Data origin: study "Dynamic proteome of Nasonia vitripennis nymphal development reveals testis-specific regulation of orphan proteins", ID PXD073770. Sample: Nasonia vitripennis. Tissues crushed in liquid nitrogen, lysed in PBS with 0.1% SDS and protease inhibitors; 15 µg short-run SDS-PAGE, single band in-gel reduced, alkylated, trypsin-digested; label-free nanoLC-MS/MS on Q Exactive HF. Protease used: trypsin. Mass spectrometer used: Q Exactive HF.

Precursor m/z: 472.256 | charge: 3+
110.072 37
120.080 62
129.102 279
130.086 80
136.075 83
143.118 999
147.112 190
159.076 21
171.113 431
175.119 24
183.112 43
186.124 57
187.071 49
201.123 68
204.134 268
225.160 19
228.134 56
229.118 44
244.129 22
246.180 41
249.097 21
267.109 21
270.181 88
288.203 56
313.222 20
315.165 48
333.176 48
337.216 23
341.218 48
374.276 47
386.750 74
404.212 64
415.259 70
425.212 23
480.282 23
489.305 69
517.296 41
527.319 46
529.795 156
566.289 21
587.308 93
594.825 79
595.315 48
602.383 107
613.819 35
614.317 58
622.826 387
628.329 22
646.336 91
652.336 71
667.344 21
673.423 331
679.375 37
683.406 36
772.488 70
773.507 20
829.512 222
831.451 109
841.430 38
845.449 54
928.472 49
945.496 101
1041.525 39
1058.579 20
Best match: AVADLNGKEIAEGK
Assignment confidence: 99%
Mods: none
Matched intensity: 65%
Cleavages seen: 11 of 13
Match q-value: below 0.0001
Taxon: Nasonia vitripennis
Order not shown by the fragments: A1-V2, G7-K8
Marked peaks:
110.072 37 ?
120.080 62 ?
129.102 279 y1-H2O
130.086 80 y1-NH3
136.075 83 ?
143.118 999 a2
147.112 190 y1
159.076 21 internal AD-CO
171.113 431 b2
175.119 24 ?
183.112 43 ?
186.124 57 y2-H2O
187.071 49 internal AD
201.123 68 internal DL-CO
204.134 268 y2
225.160 19 ?
228.134 56 internal LN
229.118 44 internal DL
244.129 22 ?
246.180 41 ?
249.097 21 ?
267.109 21 ?
270.181 88 ?
288.203 56 ?
313.222 20 ?
315.165 48 y3-H2O
333.176 48 y3
337.216 23 ?
341.218 48 ?
374.276 47 ?
386.750 74 ?
404.212 64 y4
415.259 70 ?
425.212 23 ?
480.282 23 ?
489.305 69 ?
517.296 41 y5
527.319 46 ?
529.795 156 y10++
566.289 21 b6-H2O
587.308 93 y11++
594.825 79 ?
595.315 48 ?
602.383 107 ?
613.819 35 y12-H2O++
614.317 58 y12-NH3++
622.826 387 y12++
628.329 22 y6-H2O
646.336 91 y6
652.336 71 ?
667.344 21 ?
673.423 331 ?
679.375 37 ?
683.406 36 ?
772.488 70 ?
773.507 20 ?
829.512 222 ?
831.451 109 y8
841.430 38 ?
845.449 54 ?
928.472 49 y9-NH3
945.496 101 y9
1041.525 39 ?
1058.579 20 y10
Probably mixed in: LGVAIDKVK (2+), giving y2 246.180, b3 270.181, b4 341.218, y3 374.276, y4 489.305, y5 602.383, y6 673.423, y7 772.488, y8 829.512